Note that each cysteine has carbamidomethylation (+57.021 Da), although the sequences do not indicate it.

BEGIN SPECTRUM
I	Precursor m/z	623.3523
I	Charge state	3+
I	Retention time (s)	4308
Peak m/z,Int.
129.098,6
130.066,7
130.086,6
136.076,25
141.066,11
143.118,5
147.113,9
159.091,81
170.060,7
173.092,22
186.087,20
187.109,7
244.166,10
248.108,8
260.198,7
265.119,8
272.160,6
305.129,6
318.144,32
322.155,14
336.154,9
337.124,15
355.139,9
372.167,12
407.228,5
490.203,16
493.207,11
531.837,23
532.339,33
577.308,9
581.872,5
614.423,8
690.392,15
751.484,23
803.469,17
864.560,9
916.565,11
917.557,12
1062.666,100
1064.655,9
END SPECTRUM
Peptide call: ANWYTAVPTIHQILLK (0.99)
Formula: C89H138N22O22; Calculated monoisotopic mass: 1867.0356 Da; Error: -0.3 ppm; Bond coverage: 8 of 15; Species: Sordaria macrospora; Residues whose order the peaks leave open: A1-N2, Y4-V7, P8-T9, Q12-L14
Assigned peaks:
  147.11 y1
  260.20 y2
  614.42 y5
  751.48 y6
  864.56 y7
  1062.67 y9
  531.84 y9^2
  186.09 b2
  372.17 b3
  130.09 y1-17
  355.14 b3-17
  173.09 internal-TA
  265.12 internal-YT
  272.16 internal-TAV
  318.14 internal-YTA-18
  336.15 internal-YTA
  577.31 internal-PTIHQ
  690.39 internal-PTIHQI
  136.08 Y immonium
  159.09 W immonium

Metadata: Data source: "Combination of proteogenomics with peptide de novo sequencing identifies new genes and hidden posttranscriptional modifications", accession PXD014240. Species of origin: Sordaria macrospora. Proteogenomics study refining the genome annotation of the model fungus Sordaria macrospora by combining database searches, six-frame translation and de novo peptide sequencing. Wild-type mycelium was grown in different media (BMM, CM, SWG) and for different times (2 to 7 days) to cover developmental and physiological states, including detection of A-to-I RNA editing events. Sample details: strain: R19027 (wild type); genotype: wild type; genome: PRJNA391581; material: mycelium; time: 7 days; medium: BMM liquid medium; method: trypsin digestion, pH 8. Protein digestion was performed with trypsin.